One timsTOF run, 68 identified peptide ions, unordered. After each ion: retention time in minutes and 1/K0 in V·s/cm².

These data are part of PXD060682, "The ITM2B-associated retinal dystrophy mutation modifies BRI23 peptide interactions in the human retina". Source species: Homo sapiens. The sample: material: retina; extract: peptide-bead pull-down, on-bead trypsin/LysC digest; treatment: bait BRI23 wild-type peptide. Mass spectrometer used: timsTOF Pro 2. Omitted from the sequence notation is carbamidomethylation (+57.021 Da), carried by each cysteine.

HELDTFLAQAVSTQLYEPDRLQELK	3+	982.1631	40.4	1.178
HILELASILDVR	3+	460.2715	39.8	0.791
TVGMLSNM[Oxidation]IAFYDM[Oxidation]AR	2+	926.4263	34.7	1.147
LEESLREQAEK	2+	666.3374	9.6	0.944
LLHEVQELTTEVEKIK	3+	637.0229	34.6	0.947
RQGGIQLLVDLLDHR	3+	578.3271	42.2	0.874
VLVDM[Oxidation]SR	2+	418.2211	8.8	0.771
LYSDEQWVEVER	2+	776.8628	27.6	1.029
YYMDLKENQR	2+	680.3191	15.0	0.997
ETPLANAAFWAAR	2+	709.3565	35.6	0.994
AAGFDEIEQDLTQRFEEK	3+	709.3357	39.4	0.933
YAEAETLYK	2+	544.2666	15.1	0.892
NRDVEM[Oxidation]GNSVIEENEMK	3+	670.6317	19.1	0.940
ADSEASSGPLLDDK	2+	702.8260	14.8	0.975
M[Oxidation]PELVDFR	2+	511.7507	32.1	0.837
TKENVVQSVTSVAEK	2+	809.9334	20.1	1.073
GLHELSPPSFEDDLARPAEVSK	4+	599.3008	29.8	0.928
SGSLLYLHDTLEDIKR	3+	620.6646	32.0	0.875
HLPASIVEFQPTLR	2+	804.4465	32.7	1.072
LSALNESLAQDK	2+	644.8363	19.3	0.961
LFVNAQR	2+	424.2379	14.3	0.769
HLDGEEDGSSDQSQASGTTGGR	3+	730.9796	6.2	0.845
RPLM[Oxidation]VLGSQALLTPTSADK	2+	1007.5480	30.1	1.216
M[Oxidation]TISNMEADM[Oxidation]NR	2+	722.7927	17.8	0.981
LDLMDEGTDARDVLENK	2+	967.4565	31.3	1.181
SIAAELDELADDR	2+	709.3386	36.1	0.993
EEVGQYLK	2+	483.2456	16.0	0.823
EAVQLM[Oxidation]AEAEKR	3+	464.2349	11.6	0.758
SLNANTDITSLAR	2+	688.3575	24.4	0.989
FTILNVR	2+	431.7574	29.5	0.805
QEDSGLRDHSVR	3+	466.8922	6.3	0.764
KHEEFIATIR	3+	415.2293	15.1	0.795
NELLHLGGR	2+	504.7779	18.9	0.857
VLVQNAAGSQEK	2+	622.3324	9.0	0.927
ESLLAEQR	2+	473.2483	13.6	0.818
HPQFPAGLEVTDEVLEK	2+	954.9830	33.7	1.191
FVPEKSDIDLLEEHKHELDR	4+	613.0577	25.0	0.859
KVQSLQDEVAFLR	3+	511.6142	31.3	0.788
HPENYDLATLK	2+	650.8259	18.0	0.951
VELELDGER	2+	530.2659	20.0	0.862
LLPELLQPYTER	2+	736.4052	36.9	1.026
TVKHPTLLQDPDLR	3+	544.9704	18.6	0.872
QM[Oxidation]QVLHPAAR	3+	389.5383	11.4	0.759
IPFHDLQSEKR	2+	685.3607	13.6	1.000
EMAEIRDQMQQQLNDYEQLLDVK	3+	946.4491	41.5	1.021
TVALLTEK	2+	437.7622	18.5	0.785
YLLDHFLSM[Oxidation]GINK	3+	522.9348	35.5	0.785
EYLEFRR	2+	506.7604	16.7	0.853
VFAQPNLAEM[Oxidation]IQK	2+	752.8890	34.7	1.018
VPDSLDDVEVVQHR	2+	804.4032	22.8	1.100
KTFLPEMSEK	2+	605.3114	19.5	0.948
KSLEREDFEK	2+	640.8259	8.4	0.932
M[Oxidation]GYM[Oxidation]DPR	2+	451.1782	7.1	0.798
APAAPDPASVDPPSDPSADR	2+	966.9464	18.0	1.138
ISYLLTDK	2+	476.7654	22.6	0.812
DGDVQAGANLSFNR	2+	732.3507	20.8	0.992
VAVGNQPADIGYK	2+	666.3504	16.4	0.974
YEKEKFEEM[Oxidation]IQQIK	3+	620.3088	29.8	0.872
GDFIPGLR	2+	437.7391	28.1	0.781
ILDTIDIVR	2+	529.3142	30.7	0.868
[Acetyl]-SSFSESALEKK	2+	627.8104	18.9	0.952
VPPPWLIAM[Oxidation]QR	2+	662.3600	33.9	0.958
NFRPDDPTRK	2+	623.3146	7.5	0.904
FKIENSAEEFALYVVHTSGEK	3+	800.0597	39.5	1.052
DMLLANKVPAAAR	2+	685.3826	22.5	1.013
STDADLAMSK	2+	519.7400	11.1	0.839
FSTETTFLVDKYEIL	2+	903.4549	40.6	1.135
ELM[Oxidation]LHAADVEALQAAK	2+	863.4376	30.6	1.120